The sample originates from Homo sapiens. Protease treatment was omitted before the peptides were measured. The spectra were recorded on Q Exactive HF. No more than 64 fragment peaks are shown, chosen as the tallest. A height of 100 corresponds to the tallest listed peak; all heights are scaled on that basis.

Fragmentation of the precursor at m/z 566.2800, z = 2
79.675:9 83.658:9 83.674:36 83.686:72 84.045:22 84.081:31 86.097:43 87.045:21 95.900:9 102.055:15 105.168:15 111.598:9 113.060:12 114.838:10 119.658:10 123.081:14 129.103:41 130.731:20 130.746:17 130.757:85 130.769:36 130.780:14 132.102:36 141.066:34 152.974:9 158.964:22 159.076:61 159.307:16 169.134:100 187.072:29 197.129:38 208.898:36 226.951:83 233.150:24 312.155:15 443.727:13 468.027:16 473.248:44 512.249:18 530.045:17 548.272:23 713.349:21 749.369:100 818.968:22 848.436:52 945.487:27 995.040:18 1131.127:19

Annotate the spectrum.
| m/z | ion |
|---|---|
| 132.10 | y1 +L |
| 233.15 | y2 +T |
| 749.37 | y7 |
| 848.44 | y8 +V |
| 945.49 | y9 +P |
| 473.25 | y9 2+ |
| 187.07 | b2 +GE |
| 159.08 | a2 |
| 312.16 | internal PVD |
| 84.05 | immonium E-H2O |
| 84.08 | immonium K-NH3 |
| 86.10 | immonium L/I |
| 102.06 | immonium E |

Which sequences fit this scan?
* GEPVDDKSATL (confident, 99%)

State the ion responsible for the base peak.
That's y7 at m/z 749.369, in other words the last 7 residues (DDKSATL), charge 1+.

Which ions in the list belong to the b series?
b2.